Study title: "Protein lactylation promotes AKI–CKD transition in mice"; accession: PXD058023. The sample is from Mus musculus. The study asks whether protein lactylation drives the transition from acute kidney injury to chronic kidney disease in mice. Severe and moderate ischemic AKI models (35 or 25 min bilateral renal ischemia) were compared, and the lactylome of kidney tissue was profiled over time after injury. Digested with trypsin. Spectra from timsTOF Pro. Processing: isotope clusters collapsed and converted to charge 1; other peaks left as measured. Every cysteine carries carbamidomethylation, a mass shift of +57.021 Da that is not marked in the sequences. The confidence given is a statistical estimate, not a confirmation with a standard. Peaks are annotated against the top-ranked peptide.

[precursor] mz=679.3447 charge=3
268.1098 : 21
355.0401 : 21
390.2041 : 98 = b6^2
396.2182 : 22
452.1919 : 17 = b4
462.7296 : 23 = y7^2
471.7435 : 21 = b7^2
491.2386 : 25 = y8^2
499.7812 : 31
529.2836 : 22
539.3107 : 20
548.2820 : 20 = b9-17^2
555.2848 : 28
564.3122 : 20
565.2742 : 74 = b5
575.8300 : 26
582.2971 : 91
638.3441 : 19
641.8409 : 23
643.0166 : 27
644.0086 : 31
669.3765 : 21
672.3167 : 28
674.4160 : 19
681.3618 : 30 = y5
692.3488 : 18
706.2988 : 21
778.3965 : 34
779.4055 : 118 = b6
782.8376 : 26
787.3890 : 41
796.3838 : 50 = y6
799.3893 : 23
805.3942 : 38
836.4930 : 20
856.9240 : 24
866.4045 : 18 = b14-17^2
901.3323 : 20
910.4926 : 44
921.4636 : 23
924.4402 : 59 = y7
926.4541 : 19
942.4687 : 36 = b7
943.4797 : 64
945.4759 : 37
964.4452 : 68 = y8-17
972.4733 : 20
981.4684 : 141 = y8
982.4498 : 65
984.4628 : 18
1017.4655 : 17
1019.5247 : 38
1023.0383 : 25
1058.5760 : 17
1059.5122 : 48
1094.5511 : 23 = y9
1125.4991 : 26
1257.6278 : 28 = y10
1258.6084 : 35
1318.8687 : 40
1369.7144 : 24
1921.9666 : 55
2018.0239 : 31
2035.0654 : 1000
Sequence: HENAIK[hydroxyisobutyryl]YLGQDYETLR
P(correct): 0.90
Molecular formula: C90H138N24O30
Monoisotopic mass: 2035.0011 Da
Share of listed intensity explained: 26%
Cleavages seen: 8 of 15
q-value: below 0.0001
Protein: Calpain-1 catalytic subunit (Capn1, O35350)
Measured neutral mass: 2035.012 Da